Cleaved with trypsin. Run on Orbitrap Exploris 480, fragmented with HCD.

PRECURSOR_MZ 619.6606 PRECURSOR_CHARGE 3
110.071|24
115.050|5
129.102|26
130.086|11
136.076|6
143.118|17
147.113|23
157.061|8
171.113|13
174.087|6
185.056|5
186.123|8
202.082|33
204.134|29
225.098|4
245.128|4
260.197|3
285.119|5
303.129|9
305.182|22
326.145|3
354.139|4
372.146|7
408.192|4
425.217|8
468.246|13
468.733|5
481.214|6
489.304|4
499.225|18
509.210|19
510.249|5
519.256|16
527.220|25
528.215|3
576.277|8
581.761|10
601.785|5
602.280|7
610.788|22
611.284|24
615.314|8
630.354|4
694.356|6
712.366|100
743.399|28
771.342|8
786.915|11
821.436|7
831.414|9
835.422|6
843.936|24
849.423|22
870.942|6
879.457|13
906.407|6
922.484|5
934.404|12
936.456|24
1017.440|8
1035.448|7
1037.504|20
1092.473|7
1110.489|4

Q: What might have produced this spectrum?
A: VANSPETIVRGEDTQLK
Probability correct: 99%

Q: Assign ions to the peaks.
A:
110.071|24 ?
115.050|5 ?
129.102|26 y_1-H2O
130.086|11 y_1-NH3
136.076|6 ?
143.118|17 a_2
147.113|23 y_1
157.061|8 ?
171.113|13 b_2
174.087|6 ?
185.056|5 ?
186.123|8 ?
202.082|33 ?
204.134|29 ?
225.098|4 ?
245.128|4 ?
260.197|3 y_2
285.119|5 ?
303.129|9 ?
305.182|22 ?
326.145|3 ?
354.139|4 ?
372.146|7 ?
408.192|4 ?
425.217|8 ?
468.246|13 ?
468.733|5 ?
481.214|6 ?
489.304|4 y_4
499.225|18 ?
509.210|19 ?
510.249|5 ?
519.256|16 ?
527.220|25 ?
528.215|3 ?
576.277|8 ?
581.761|10 ?
601.785|5 ?
602.280|7 ?
610.788|22 ?
611.284|24 ?
615.314|8 ?
630.354|4 y_11^2+
694.356|6 ?
712.366|100 ?
743.399|28 y_13^2+
771.342|8 ?
786.915|11 y_14^2+
821.436|7 ?
831.414|9 ?
835.422|6 y_15-NH3^2+
843.936|24 y_15^2+
849.423|22 ?
870.942|6 y_16-NH3^2+
879.457|13 y_16^2+
906.407|6 ?
922.484|5 ?
934.404|12 ?
936.456|24 ?
1017.440|8 ?
1035.448|7 ?
1037.504|20 ?
1092.473|7 ?
1110.489|4 ?

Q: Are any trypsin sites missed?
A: It contains 1, located after R10.